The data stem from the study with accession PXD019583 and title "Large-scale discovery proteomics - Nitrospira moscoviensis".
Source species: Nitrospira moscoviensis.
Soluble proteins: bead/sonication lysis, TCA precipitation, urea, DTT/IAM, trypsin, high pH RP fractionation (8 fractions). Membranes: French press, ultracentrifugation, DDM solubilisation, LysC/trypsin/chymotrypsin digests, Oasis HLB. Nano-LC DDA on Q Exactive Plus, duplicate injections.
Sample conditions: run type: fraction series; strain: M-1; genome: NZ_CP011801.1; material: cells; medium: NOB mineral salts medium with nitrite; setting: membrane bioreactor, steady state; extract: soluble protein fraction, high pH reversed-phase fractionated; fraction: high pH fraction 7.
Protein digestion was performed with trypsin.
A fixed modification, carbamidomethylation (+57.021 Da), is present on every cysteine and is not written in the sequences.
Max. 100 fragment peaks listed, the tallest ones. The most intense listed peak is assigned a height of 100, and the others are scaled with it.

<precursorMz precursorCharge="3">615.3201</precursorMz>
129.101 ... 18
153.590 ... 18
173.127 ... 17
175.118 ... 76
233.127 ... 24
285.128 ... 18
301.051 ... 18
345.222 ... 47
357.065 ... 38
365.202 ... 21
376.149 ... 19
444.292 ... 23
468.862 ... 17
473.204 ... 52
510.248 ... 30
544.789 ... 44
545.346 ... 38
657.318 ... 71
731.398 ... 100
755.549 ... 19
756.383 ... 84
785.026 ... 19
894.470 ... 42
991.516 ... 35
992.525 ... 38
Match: MLQHFVPPYDATVVAR
Confidence: 0.99
PTMs: none; Chemical formula: C85H130N22O22S; Calculated mass: 1842.9451 Da; Mass error: -3.6 ppm; Backbone bonds with an ion: 10 of 15; Organism: Nitrospira moscoviensis
Explained peaks:
y1	175.118
y3	345.222
int(PYD)	376.149
y4	444.292
int(PPYD)	473.204
b4	510.248
y10^2+	544.789
y5	545.346
b5	657.318
y7	731.398
b6	756.383
y8	894.470
y9	991.516
y9 iso1	992.525